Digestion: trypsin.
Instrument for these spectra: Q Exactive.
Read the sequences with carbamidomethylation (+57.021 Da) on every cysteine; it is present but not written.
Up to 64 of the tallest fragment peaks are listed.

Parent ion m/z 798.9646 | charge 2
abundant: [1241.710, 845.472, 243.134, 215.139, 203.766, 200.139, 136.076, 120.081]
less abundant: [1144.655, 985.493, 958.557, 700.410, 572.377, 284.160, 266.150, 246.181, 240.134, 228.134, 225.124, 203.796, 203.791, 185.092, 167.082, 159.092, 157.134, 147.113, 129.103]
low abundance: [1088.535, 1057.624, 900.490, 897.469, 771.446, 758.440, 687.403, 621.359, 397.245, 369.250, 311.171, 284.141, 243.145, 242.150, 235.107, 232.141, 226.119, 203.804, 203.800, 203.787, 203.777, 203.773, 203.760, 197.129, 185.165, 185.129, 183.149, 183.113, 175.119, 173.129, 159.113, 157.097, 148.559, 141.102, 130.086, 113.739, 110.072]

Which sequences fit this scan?
ELIPSVLSADNLVVK (very strong, 99%)

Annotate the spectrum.
147.11	y1
246.18	y2
572.38	y5
687.40	y6
758.44	y7
845.47	y8
958.56	y9
1057.62	y10
1144.66	y11
1241.71	y12
621.36	y12 2+
243.13	b2
129.10	y1-H2O
130.09	y1-NH3
225.12	b2-H2O
215.14	a2
157.10	internal PS-CO
167.08	internal PS-H2O
185.09	internal PS
200.14	internal NL-CO
228.13	internal NL
266.15	internal PSV-H2O
284.16	internal PSV
397.25	internal IPSV

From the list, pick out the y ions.
y1, y2, y5, y6, y7, y8, y9, y10, y11 and y12.

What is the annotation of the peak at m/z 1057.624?
The peak at m/z 1057.624 belongs to y10, i.e. the last 10 residues (VLSADNLVVK), charge 1+.

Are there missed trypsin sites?
None present.